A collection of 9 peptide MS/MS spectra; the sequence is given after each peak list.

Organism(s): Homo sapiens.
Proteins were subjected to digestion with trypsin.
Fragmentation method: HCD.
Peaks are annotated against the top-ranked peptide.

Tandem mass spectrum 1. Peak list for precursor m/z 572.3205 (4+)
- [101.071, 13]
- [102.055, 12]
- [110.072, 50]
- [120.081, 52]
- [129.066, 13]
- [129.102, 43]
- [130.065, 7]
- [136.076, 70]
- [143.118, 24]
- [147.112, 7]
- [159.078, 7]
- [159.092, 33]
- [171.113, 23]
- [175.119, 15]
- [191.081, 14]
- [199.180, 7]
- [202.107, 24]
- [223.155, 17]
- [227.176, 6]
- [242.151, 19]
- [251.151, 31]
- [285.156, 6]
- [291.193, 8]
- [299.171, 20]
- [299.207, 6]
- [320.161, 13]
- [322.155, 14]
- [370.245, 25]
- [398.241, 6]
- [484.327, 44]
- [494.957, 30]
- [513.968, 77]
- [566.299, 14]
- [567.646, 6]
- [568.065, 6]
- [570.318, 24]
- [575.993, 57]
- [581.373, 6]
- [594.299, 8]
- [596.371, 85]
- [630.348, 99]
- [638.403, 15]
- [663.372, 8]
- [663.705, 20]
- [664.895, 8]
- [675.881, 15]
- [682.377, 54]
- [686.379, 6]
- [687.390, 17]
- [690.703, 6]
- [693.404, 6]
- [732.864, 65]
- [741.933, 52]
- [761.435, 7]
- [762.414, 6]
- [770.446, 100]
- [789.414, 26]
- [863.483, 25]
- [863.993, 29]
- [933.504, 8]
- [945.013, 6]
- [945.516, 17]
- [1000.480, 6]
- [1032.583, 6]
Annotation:
| m/z | ion |
|---|---|
| 175.119 | y1 +R |
| 596.371 | y11 2+ |
| 664.895 | y12 2+ +H |
| 693.404 | y13 2+ +G |
| 741.933 | y14 2+ +P |
| 494.957 | y14 3+ |
| 770.446 | y15 2+ +G |
| 513.968 | y15 3+ |
| 863.483 | y16 2+ +W |
| 575.993 | y16 3+ |
| 945.013 | y17 2+ +Y |
| 630.348 | y17 3+ |
| 663.372 | y18 3+ +V |
| 682.377 | y19 3+ +G |
| 129.066 | b2 +AG |
| 242.151 | b3 +I |
| 299.171 | b4 +G |
| 398.241 | b5 +V |
| 101.071 | a2 |
| 370.245 | a5 |
| 568.065 | precursor-NH3 4+ |
| 143.118 | internal GI-CO |
| 171.113 | internal GI |
| 320.161 | internal GVY |
| 110.072 | imm H |
| 136.076 | imm Y |
| 159.092 | imm W |
Likeliest peptide: AGIGVYWGPGHPLNVGIRLPGR
Confidence: secure, 99%
Chemical formula: C106H164N32O25
Calculated monoisotopic mass: 2285.2545 Da
Cleavages seen: 11 of 21
Source protein: Ribonuclease H1 (RNASEH1, O60930)
Position in protein: 158-179
Neutral mass: 2285.253 Da

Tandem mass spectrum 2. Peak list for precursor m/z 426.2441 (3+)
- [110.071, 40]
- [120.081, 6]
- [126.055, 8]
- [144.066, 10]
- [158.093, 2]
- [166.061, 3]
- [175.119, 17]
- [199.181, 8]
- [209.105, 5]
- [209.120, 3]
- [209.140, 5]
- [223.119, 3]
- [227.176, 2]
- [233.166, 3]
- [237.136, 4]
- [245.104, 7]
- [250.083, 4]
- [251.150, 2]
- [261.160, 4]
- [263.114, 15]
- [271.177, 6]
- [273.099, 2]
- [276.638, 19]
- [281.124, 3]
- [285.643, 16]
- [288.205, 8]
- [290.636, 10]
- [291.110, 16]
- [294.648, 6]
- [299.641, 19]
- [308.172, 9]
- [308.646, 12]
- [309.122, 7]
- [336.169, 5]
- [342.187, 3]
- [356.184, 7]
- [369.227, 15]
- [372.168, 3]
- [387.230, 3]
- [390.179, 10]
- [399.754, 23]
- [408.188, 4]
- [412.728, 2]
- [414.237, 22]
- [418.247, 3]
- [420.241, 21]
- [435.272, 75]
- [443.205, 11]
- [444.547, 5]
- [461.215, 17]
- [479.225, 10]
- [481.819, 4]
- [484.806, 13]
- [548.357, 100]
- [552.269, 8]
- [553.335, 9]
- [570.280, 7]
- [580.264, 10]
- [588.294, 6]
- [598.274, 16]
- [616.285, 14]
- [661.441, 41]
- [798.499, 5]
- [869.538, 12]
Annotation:
| m/z | ion |
|---|---|
| 175.119 | y1 +R |
| 288.205 | y2 +L |
| 435.272 | y3 +F |
| 548.357 | y4 +L |
| 661.441 | y5 +L |
| 798.499 | y6 +H |
| 399.754 | y6 2+ |
| 869.538 | y7 +A |
| 484.806 | y8 2+ +V |
| 553.335 | y9 2+ +H |
| 369.227 | y9 3+ |
| 309.122 | b2 +[Acetyl]-EH |
| 408.188 | b3 +V |
| 479.225 | b4 +A |
| 616.285 | b5 +H |
| 308.646 | b5 2+ |
| 158.093 | y1-NH3 |
| 271.177 | y2-NH3 |
| 418.247 | y3-NH3 |
| 291.110 | b2-H2O |
| 390.179 | b3-H2O |
| 461.215 | b4-H2O |
| 598.274 | b5-H2O |
| 299.641 | b5-H2O 2+ |
| 356.184 | b6-H2O 2+ |
| 412.728 | b7-H2O 2+ |
| 144.066 | a1 |
| 281.124 | a2 |
| 588.294 | a5 |
| 420.241 | precursor-H2O 3+ |
| 199.181 | internal LL-CO |
| 209.105 | internal AH |
| 209.140 | internal HV-CO |
| 227.176 | internal LL |
| 233.166 | internal LF-CO |
| 237.136 | internal HV |
| 251.150 | internal HL |
| 261.160 | internal LF |
| 308.172 | internal HVA |
| 110.071 | imm H |
| 120.081 | imm F |
Likeliest peptide: [Acetyl]-EHVAHLLFLR
Confidence: secure, 99%
Chemical formula: C60H93N17O14
Calculated monoisotopic mass: 1275.7088 Da
Cleavages seen: 9 of 9
Source protein: Alpha-1-acid glycoprotein 2 (ORM2, P19652)
Position in protein: 114-123
Neutral mass: 1275.710 Da

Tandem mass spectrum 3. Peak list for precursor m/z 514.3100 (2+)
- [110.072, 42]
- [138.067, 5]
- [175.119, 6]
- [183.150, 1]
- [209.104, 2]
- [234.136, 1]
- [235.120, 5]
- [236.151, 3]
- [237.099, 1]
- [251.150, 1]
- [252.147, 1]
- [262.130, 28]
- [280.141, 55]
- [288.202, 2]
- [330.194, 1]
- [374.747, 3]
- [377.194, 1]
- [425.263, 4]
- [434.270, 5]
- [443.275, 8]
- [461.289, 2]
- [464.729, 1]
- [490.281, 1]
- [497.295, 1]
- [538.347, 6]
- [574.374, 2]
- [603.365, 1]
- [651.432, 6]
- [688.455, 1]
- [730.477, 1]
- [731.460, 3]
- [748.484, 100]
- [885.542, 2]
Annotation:
| m/z | ion |
|---|---|
| 175.119 | y1 +R |
| 288.202 | y2 +L |
| 425.263 | y3 +H |
| 538.347 | y4 +L |
| 651.432 | y5 +L |
| 748.484 | y6 +P |
| 374.747 | y6 2+ |
| 885.542 | y7 +H |
| 443.275 | y7 2+ |
| 280.141 | b3 +AAH |
| 377.194 | b4 +P |
| 490.281 | b5 +L |
| 603.365 | b6 +L |
| 731.460 | y6-NH3 |
| 262.130 | b3-H2O |
| 252.147 | a3 |
| 209.104 | internal AH |
| 235.120 | internal HP |
| 251.150 | internal LH |
| 461.289 | internal HPLL |
| 574.374 | internal PLLHL |
| 110.072 | imm H |
Likeliest peptide: AAHPLLHLR
Confidence: secure, 99%
Chemical formula: C47H78N16O10
Calculated monoisotopic mass: 1026.6087 Da
Cleavages seen: 7 of 8
Source protein: Leukocyte immunoglobulin-like receptor subfamily B member 4 (LILRB4, Q8NHJ6)
Position in protein: 160-168
Neutral mass: 1026.605 Da

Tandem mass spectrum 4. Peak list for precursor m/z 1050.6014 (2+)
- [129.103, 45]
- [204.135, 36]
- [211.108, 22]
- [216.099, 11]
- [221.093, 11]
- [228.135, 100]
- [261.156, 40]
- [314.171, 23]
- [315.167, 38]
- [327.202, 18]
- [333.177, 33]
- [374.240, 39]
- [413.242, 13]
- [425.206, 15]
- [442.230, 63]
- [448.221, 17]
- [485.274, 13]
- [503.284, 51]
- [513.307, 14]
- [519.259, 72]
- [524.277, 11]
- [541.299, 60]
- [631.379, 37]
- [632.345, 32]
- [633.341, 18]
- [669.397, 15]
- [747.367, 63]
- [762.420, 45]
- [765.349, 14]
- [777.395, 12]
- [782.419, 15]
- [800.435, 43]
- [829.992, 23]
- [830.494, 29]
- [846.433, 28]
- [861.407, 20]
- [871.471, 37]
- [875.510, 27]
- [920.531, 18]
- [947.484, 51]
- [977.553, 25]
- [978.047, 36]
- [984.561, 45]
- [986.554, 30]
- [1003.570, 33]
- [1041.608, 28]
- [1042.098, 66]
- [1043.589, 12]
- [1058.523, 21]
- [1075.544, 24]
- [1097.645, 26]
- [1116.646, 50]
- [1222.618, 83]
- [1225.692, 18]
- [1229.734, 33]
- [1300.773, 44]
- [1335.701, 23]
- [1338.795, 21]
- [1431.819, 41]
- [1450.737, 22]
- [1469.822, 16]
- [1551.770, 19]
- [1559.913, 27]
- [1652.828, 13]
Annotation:
| m/z | ion |
|---|---|
| 261.156 | y2 +NK |
| 374.240 | y3 +L |
| 503.284 | y4 +E |
| 631.379 | y5 +K |
| 762.420 | y6 +M |
| 875.510 | y7 +I |
| 1003.570 | y8 +Q |
| 1116.646 | y9 +L |
| 1229.734 | y10 +I |
| 1300.773 | y11 +A |
| 1431.819 | y12 +M |
| 1559.913 | y13 +K |
| 829.992 | y14 2+ +V |
| 228.135 | b2 +VQ |
| 327.202 | b3 +V |
| 442.230 | b4 +D |
| 541.299 | b5 +V |
| 669.397 | b6 +K |
| 800.435 | b7 +M |
| 871.471 | b8 +A |
| 984.561 | b9 +I |
| 1097.645 | b10 +L |
| 1225.692 | b11 +Q |
| 1338.795 | b12 +I |
| 1469.822 | b13 +M |
| 920.531 | b16 2+ +KEL |
| 977.553 | b17 2+ +N |
| 129.103 | y1-H2O |
| 485.274 | y4-H2O |
| 211.108 | b2-NH3 |
| 425.206 | b4-NH3 |
| 524.277 | b5-NH3 |
| 782.419 | b7-H2O |
| 513.307 | a5 |
| 1041.608 | precursor-H2O 2+ |
| 1042.098 | precursor-NH3 2+ |
| 314.171 | internal VDV |
| 830.494 | y14 2+ isotope |
| 978.047 | b17 2+ isotope |
Likeliest peptide: VQVDVKMAILQIMKELNK
Confidence: secure, 99%
Chemical formula: C93H166N24O26S2
Calculated monoisotopic mass: 2099.1847 Da
Cleavages seen: 16 of 17
Source protein: Transcription intermediary factor 1-beta (TRIM28, Q13263)
Position in protein: 291-308
Neutral mass: 2099.188 Da

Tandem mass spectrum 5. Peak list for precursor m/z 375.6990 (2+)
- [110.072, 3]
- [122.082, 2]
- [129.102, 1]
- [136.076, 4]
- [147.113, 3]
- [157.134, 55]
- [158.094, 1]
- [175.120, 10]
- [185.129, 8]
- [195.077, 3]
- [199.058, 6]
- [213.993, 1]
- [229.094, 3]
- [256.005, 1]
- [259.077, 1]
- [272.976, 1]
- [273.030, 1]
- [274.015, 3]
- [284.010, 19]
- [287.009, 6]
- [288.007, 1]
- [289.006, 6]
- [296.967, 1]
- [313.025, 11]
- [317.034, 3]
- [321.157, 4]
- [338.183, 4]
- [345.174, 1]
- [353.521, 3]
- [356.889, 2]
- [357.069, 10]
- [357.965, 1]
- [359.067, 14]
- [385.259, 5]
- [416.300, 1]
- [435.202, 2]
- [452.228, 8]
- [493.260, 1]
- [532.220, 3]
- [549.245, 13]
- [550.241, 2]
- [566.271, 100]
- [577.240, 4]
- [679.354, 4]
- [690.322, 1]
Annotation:
| m/z | ion |
|---|---|
| 175.120 | y1 +R |
| 338.183 | y2 +Y |
| 452.228 | y3 +N |
| 566.271 | y4 +N |
| 679.354 | y5 +I |
| 185.129 | b2 +AI |
| 158.094 | y1-NH3 |
| 321.157 | y2-NH3 |
| 435.202 | y3-NH3 |
| 549.245 | y4-NH3 |
| 157.134 | a2 |
| 229.094 | internal NN |
| 136.076 | imm Y |
Likeliest peptide: AINNYR
Confidence: secure, 99%
Chemical formula: C32H51N11O10
Calculated monoisotopic mass: 749.3820 Da
Cleavages seen: 5 of 5
Source protein: Eosinophil cationic protein (RNASE3, P12724)
Position in protein: 56-61
Neutral mass: 749.383 Da

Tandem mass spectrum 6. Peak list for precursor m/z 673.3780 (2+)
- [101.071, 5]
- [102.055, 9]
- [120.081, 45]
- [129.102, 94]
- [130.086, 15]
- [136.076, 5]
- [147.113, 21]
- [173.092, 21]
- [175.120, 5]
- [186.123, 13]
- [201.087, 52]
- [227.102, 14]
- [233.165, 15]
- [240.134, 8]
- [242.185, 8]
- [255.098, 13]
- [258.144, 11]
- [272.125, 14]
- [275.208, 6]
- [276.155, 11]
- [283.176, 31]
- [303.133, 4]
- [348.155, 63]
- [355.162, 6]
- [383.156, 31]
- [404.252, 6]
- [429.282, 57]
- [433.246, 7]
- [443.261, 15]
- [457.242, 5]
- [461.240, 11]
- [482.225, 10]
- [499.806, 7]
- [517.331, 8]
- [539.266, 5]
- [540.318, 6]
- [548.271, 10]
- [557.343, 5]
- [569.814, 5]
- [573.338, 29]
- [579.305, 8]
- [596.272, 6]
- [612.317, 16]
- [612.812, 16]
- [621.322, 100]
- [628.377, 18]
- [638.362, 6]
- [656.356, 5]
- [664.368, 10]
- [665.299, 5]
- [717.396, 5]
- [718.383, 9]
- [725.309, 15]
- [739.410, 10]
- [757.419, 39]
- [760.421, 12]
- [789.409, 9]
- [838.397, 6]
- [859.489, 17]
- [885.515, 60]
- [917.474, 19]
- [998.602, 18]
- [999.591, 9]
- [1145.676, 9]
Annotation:
| m/z | ion |
|---|---|
| 147.113 | y1 +K |
| 275.208 | y2 +K |
| 429.282 | y4 +PG |
| 557.343 | y5 +Q |
| 628.377 | y6 +A |
| 757.419 | y7 +E |
| 885.515 | y8 +K |
| 443.261 | y8 2+ |
| 998.602 | y9 +I |
| 499.806 | y9 2+ |
| 1145.676 | y10 +F |
| 573.338 | y10 2+ |
| 201.087 | b2 +AE |
| 348.155 | b3 +F |
| 461.240 | b4 +I |
| 718.383 | b6 +KE |
| 789.409 | b7 +A |
| 917.474 | b8 +Q |
| 129.102 | y1-H2O |
| 130.086 | y1-NH3 |
| 540.318 | y5-NH3 |
| 739.410 | y7-H2O |
| 173.092 | a2 |
| 433.246 | a4 |
| 664.368 | precursor-H2O 2+ |
| 186.123 | internal GK |
| 240.134 | internal KE-H2O |
| 242.185 | internal IK |
| 258.144 | internal KE |
| 283.176 | internal PGK |
| 457.242 | internal KEAQ |
| 101.071 | imm Q |
| 102.055 | imm E |
| 120.081 | imm F |
Likeliest peptide: AEFIKEAQPGKK
Confidence: secure, 99%
Chemical formula: C61H100N16O18
Calculated monoisotopic mass: 1344.7402 Da
Cleavages seen: 9 of 11
Source protein: Chitinase-3-like protein 1 (CHI3L1, P36222)
Position in protein: 159-170
Neutral mass: 1344.741 Da

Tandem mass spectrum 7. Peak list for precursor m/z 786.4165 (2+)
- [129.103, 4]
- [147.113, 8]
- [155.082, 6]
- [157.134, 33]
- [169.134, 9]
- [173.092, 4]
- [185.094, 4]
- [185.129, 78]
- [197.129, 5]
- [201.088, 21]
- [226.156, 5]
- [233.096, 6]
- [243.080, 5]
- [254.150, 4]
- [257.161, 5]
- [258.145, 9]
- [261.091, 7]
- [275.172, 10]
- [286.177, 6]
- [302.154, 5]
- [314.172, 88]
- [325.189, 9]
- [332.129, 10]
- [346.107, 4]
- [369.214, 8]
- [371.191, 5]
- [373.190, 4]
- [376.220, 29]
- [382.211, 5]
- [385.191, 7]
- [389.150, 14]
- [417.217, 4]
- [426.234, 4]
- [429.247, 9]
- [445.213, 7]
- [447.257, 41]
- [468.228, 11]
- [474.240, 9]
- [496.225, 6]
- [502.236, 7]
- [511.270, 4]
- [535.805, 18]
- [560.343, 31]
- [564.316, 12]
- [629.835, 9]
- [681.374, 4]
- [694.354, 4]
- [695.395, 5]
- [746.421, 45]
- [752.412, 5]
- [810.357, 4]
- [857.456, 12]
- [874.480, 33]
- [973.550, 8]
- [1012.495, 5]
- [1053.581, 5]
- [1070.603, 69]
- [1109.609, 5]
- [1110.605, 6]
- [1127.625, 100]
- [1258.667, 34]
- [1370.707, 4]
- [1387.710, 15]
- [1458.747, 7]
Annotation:
| m/z | ion |
|---|---|
| 147.113 | y1 +K |
| 275.172 | y2 +Q |
| 376.220 | y3 +T |
| 447.257 | y4 +A |
| 560.343 | y5 +L |
| 746.421 | y6 +W |
| 874.480 | y7 +Q |
| 973.550 | y8 +V |
| 1070.603 | y9 +P |
| 535.805 | y9 2+ |
| 1127.625 | y10 +G |
| 564.316 | y10 2+ |
| 1258.667 | y11 +M |
| 629.835 | y11 2+ |
| 1387.710 | y12 +E |
| 694.354 | y12 2+ |
| 1458.747 | y13 +A |
| 185.129 | b2 +IA |
| 314.172 | b3 +E |
| 445.213 | b4 +M |
| 502.236 | b5 +G |
| 1012.495 | b9 |
| 129.103 | y1-H2O |
| 257.161 | y2-H2O |
| 258.145 | y2-NH3 |
| 429.247 | y4-H2O |
| 857.456 | y7-NH3 |
| 1053.581 | y9-NH3 |
| 1109.609 | y10-H2O |
| 1110.605 | y10-NH3 |
| 157.134 | a2 |
| 286.177 | a3 |
| 417.217 | a4 |
| 474.240 | a5 |
| 155.082 | internal GP |
| 169.134 | internal PV-CO |
| 173.092 | internal AT |
| 197.129 | internal PV |
| 201.088 | internal AE |
| 233.096 | internal EM-CO |
| 243.080 | internal EM-H2O |
| 254.150 | internal GPV |
| 261.091 | internal EM |
| 325.189 | internal PVQ |
| 332.129 | internal AEM |
| 382.211 | internal GPVQ |
| 385.191 | internal MGPV |
| 389.150 | internal AEMG |
| 511.270 | internal PVQW |
Likeliest peptide: IAEMGPVQWLATQK
Confidence: secure, 99%
Chemical formula: C71H114N18O20S
Calculated monoisotopic mass: 1570.8177 Da
Cleavages seen: 13 of 13
Source protein: Interleukin-17 receptor B (IL17RB, Q9NRM6)
Position in protein: 373-386
Neutral mass: 1570.818 Da

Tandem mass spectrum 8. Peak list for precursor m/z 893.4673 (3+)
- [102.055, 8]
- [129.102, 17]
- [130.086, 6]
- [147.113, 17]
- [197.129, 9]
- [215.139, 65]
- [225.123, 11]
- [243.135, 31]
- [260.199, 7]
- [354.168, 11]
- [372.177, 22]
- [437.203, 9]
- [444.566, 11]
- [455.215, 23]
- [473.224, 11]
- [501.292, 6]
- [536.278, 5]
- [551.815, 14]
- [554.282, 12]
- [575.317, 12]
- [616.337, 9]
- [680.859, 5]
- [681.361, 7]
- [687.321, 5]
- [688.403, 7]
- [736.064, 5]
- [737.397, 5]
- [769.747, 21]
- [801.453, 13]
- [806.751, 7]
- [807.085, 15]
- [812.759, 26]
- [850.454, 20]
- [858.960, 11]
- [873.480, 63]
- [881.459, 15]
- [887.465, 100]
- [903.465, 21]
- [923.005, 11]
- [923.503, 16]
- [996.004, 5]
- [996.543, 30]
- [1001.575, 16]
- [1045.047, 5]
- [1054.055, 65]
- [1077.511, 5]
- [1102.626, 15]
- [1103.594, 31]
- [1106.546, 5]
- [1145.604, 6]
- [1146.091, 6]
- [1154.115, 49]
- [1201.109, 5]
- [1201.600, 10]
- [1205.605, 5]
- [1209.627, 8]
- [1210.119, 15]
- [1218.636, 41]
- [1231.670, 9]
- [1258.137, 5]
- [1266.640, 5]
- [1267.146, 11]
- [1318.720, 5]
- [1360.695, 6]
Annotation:
| m/z | ion |
|---|---|
| 147.113 | y1 +K |
| 260.199 | y2 +I |
| 575.317 | y5 +NNS |
| 688.403 | y6 +I |
| 873.480 | y8 +GQ |
| 1001.575 | y9 +K |
| 501.292 | y9 2+ |
| 1102.626 | y10 +T |
| 551.815 | y10 2+ |
| 1231.670 | y11 +E |
| 616.337 | y11 2+ |
| 1360.695 | y12 +E |
| 680.859 | y12 2+ |
| 737.397 | y13 2+ +L |
| 801.453 | y14 2+ +K |
| 858.960 | y15 2+ +D |
| 923.005 | y16 2+ +K |
| 996.543 | y17 2+ +F |
| 1054.055 | y18 2+ +D |
| 1103.594 | y19 2+ +V |
| 1154.115 | y20 2+ +T |
| 769.747 | y20 3+ |
| 1218.636 | y21 2+ +E |
| 812.759 | y21 3+ |
| 243.135 | b2 +EL |
| 372.177 | b3 +E |
| 473.224 | b4 +T |
| 687.321 | b6 +VD |
| 1077.511 | b9 +FKD |
| 1205.605 | b10 +K |
| 903.465 | b15 2+ |
| 996.004 | b17 2+ +GQ |
| 1266.640 | b22 2+ |
| 129.102 | y1-H2O |
| 130.086 | y1-NH3 |
| 850.454 | y15-NH3 2+ |
| 1045.047 | y18-H2O 2+ |
| 1145.604 | y20-NH3 2+ |
| 1209.627 | y21-H2O 2+ |
| 225.123 | b2-H2O |
| 354.168 | b3-H2O |
| 455.215 | b4-H2O |
| 554.282 | b5-H2O |
| 1201.109 | b21-H2O 2+ |
| 1201.600 | b21-NH3 2+ |
| 1258.137 | b22-NH3 2+ |
| 102.055 | a1 |
| 215.139 | a2 |
| 887.465 | precursor-H2O 3+ |
| 681.361 | y12 2+ isotope |
| 923.503 | y16 2+ isotope |
| 1210.119 | y21-H2O 2+ isotope |
| 1267.146 | b22 2+ isotope |
Likeliest peptide: ELETVDFKDKLEETKGQINNSIK
Confidence: secure, 99%
Chemical formula: C116H192N30O42
Calculated monoisotopic mass: 2677.3810 Da
Cleavages seen: 18 of 22
Source protein: Serpin B5 (SERPINB5, P36952)
Position in protein: 115-137
Neutral mass: 2677.380 Da

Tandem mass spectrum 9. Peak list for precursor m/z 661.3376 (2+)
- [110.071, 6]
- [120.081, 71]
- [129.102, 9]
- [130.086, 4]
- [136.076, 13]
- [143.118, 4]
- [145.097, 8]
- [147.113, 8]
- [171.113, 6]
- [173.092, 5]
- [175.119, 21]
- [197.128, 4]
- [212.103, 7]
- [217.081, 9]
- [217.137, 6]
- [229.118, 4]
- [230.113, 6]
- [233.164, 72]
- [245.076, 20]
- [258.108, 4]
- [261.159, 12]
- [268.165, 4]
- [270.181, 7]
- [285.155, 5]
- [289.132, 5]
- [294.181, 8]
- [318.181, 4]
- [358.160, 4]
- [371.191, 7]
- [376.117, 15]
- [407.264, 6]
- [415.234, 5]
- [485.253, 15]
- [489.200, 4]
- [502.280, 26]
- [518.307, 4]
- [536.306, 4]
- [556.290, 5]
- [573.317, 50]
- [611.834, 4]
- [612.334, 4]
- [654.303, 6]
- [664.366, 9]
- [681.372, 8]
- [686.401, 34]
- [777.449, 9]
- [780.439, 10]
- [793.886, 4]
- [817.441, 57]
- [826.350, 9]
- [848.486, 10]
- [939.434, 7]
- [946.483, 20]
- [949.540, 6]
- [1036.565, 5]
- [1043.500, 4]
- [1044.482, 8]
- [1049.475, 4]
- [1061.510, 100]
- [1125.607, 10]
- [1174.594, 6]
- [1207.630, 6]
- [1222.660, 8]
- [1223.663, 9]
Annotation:
| m/z | ion |
|---|---|
| 175.119 | y1 +R |
| 502.280 | y4 +PVM |
| 573.317 | y5 +A |
| 686.401 | y6 +I |
| 817.441 | y7 +M |
| 946.483 | y8 +E |
| 1061.510 | y9 +N[Deamidated] |
| 1174.594 | y10 +L |
| 261.159 | b2 +FL |
| 289.132 | y2-NH3 |
| 485.253 | y4-NH3 |
| 556.290 | y5-NH3 |
| 1043.500 | y9-H2O |
| 1044.482 | y9-NH3 |
| 233.164 | a2 |
| 197.128 | internal PV |
| 217.081 | internal N[Deamidated]E-CO |
| 229.118 | internal LN[Deamidated] |
| 245.076 | internal N[Deamidated]E |
| 268.165 | internal APV |
| 358.160 | internal LN[Deamidated]E |
| 376.117 | internal N[Deamidated]EM |
| 489.200 | internal LN[Deamidated]EM |
| 120.081 | imm F |
Likeliest peptide: FLN[Deamidated]EMIAPVMR
Confidence: secure, 99%
Chemical formula: C59H96N14O16S2
Calculated monoisotopic mass: 1320.6570 Da
Cleavages seen: 8 of 10
Source protein: Prenylcysteine oxidase 1 (PCYOX1, Q9UHG3)
Position in protein: 212-222
Neutral mass: 1320.661 Da